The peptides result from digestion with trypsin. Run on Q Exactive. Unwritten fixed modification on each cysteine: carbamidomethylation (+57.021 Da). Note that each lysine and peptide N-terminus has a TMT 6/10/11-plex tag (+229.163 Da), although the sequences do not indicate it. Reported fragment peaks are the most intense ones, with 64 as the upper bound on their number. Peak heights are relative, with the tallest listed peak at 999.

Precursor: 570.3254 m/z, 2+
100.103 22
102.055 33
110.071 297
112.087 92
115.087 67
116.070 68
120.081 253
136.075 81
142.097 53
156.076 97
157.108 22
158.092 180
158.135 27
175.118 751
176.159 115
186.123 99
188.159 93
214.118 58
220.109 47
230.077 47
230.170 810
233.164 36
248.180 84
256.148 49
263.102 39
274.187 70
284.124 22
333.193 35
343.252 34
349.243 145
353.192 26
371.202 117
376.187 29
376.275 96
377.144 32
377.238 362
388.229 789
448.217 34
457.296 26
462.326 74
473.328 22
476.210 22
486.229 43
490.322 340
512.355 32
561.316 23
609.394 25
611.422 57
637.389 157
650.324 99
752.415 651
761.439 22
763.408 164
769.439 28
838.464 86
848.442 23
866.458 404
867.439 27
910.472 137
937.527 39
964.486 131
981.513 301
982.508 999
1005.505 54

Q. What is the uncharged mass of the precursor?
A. 1138.636 Da, which is the difference m/z − 1.00728 multiplied by 2.

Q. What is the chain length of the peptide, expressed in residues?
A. Residues: 7.

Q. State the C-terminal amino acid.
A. Arginine, i.e. R.

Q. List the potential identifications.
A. FIFDNVR - 0.99

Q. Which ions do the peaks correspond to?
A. 175.118 [y1]; 274.187 [y2]; 388.229 [y3]; 650.324 [y5]; 763.408 [y6]; 377.238 [b1]; 490.322 [b2]; 637.389 [b3]; 752.415 [b4]; 866.458 [b5]; 157.108 [y1-H2O]; 158.092 [y1-NH3]; 371.202 [y3-NH3]; 486.229 [y4-NH3]; 848.442 [b5-H2O]; 349.243 [a1]; 462.326 [a2]; 609.394 [a3]; 838.464 [a5]; 561.316 [precursor-H2O++]; 186.123 [NV-CO internal]; 214.118 [NV internal]; 230.077 [DN internal]; 263.102 [FD internal]; 376.187 [IFD internal]; 377.144 [FDN internal]; 476.210 [FDNV internal]; 112.087 [imm(R-NH3)]; 120.081 [imm(F)]; 230.170 [whole tag]

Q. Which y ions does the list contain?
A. y1, y2, y3, y5 and y6.

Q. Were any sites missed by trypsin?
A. No, none.

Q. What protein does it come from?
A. Acyl-coenzyme A oxidase (NEMVEDRAFT_v1g86003, A7RLE0), residues 223 to 229.